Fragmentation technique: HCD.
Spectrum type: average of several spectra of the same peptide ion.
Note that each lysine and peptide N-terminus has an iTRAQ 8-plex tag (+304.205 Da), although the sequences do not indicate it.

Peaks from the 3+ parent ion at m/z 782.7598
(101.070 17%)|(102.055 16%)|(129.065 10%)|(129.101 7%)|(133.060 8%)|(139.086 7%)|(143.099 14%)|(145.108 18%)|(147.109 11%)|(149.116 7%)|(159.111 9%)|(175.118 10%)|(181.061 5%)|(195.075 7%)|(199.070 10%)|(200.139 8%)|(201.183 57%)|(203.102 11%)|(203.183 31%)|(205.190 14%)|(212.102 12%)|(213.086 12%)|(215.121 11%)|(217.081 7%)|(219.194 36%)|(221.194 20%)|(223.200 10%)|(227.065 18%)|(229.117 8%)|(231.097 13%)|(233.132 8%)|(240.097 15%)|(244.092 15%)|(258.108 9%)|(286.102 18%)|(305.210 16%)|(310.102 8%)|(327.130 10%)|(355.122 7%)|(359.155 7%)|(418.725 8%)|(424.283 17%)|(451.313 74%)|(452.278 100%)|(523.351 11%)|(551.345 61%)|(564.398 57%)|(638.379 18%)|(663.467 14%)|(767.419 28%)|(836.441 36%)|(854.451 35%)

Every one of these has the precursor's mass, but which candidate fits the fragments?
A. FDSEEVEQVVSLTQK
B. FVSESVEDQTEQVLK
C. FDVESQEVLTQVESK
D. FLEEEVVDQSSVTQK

The answer is B, FVSESVEDQTEQVLK. Compare the matched b and y ions: 2 for A, 8 for B, 2 for C and 2 for D.

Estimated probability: 0.99
Annotated peaks: 451.313 y(1), 564.398 y(2), 663.467 y(3), 452.278 b(1), 551.345 b(2), 638.379 b(3), 767.419 b(4), 854.451 b(5), 836.441 b(5)-H2O, 424.283 a(1), 523.351 a(2), 199.070 internal SE-H2O, 203.102 internal TE-CO, 213.086 internal TE-H2O, 217.081 internal SE, 229.117 internal VE, 231.097 internal TE, 240.097 internal EQ-H2O, 244.092 internal DQ, 258.108 internal EQ, 359.155 internal QTE, 101.070 immonium Q, 102.055 immonium E, 305.210 intact tag